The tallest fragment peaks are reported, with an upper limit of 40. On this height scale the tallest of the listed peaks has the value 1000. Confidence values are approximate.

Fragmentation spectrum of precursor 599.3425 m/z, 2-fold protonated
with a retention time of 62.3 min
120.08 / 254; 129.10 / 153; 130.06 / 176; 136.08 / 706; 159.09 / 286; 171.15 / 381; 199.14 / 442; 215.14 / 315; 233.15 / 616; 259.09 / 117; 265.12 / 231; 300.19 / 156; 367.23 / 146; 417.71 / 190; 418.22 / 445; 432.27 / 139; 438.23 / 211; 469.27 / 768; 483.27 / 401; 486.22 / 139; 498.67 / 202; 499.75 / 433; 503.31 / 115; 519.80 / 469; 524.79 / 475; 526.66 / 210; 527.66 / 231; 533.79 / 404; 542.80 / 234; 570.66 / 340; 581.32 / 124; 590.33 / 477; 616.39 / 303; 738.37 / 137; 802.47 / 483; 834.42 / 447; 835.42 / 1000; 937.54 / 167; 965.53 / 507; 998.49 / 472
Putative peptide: ARFKLWYTL, probability 99%
Modifications: none
Formula: C60H88N14O12
Error: -0.1 ppm
Bonds covered: 5 of 8
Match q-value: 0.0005
Source protein: NADH-cytochrome b5 reductase 3 (CYB5R3, P00387)
Organism: Homo sapiens
Order not fixed by the main ion series: A1-K4
Interpreted peaks: 233.15: y2, 503.31: b4, 616.39: b5, 802.47: b6, 965.53: b7, 483.27: b7(2+), 533.79: b8(2+), 215.14: y2-H2O, 524.79: b8-H2O(2+), 937.54: a7, 590.33: precursor-H2O(2+), 265.12: int(YT), 120.08: immonium F, 136.08: immonium Y, 159.09: immonium W

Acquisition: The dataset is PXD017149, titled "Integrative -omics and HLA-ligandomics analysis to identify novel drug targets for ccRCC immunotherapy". The sample derives from Homo sapiens. Sample details: material: tumor tissue; clinical group: clear cell renal cell carcinoma; extract: HLA class I peptides (W6/32 immunoprecipitation). The analysis was done without digesting the sample with a protease. Peptides were fragmented with HCD and the spectra were recorded on LTQ Orbitrap.